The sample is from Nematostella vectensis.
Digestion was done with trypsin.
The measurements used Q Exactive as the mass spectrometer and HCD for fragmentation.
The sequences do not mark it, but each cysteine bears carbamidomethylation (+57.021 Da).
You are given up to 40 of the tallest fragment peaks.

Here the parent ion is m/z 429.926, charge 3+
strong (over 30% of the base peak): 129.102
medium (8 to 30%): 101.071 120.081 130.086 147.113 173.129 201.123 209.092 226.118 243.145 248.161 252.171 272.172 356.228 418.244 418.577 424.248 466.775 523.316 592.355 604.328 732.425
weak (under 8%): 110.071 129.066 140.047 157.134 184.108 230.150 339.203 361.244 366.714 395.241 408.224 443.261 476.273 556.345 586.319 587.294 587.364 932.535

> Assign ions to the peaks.
y1 +K 147.113; y2 +T 248.161; y3 +I 361.244; y4 +N[Deamidated] 476.273; y5 +Q 604.328; y6 +K 732.425; y6++ 366.714; y8 +SI 932.535; y8++ 466.775; y9++ +I 523.316; y10++ +K 587.364; b2 +NK 243.145; b3 +I 356.228; b4 +S 443.261; b5 +I 556.345; y1-H2O 129.102; y1-NH3 130.086; y2-H2O 230.150; y5-H2O 586.319; b2-NH3 226.118; b3-NH3 339.203; p-NH3+++ 424.248; int. IS-CO 173.129; int. IS 201.123; Imm-Q 101.071

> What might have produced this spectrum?
* NKISIKQN[Deamidated]ITK: 0.95

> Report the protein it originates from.
Vitellogenin (NEMVEDRAFT_v1g205229, A7S177), residues 890 to 900.

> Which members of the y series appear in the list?
y1, y2, y3, y4, y5, y6, y8, y9 and y10.